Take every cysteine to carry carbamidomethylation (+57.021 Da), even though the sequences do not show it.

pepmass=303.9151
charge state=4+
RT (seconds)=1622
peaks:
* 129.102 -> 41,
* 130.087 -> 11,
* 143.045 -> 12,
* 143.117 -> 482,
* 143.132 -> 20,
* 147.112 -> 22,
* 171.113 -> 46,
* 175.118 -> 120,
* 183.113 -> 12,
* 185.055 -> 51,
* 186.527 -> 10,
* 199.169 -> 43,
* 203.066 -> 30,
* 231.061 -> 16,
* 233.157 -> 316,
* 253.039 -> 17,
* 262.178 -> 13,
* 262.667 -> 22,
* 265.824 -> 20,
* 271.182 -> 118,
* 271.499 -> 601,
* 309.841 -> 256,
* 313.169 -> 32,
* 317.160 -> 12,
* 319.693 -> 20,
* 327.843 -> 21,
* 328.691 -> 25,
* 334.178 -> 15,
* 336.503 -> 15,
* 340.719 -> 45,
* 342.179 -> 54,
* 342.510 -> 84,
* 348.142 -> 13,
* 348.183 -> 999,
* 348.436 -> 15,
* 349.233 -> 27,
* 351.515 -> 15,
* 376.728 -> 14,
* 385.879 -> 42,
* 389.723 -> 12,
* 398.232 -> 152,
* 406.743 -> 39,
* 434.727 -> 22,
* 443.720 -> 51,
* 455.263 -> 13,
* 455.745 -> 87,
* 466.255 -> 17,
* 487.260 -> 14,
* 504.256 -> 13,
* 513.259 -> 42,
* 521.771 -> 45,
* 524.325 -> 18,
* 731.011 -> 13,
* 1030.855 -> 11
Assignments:
175.118 y1
271.182 y4++
349.233 y5++
233.157 y5+++
406.743 y6++
271.499 y6+++
309.841 y7+++
521.771 y8++
348.183 y8+++
385.879 y9+++
171.113 b2
524.325 y4-NH3
262.667 y4-NH3++
340.719 y5-NH3++
398.232 y6-NH3++
455.745 y7-NH3++
513.259 y8-NH3++
143.117 a2
203.066 internal-DD-CO
231.061 internal-DD
Possible identities: {"GLDDDRPLRR": 0.99}
Modified residues: none | Formula: C49H85N19O17 | Theoretical neutral mass: 1211.6371 Da | Intensity explained: 82% | Protein match: Eukaryotic translation initiation factor 3 subunit A (EIF3A, A0A061IEX0) | Organism: Cricetulus griseus | Neutral mass: 1211.631 Da

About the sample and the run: The sample is from Cricetulus griseus. Recorded for this sample: strain: CHO-K1 (monoclonal antibody producing); material: cells; medium: SFM-II; treatment: temperature shift to 31 °C. Digestion: trypsin. Fragmentation was carried out by HCD, with Orbitrap Eclipse as the instrument.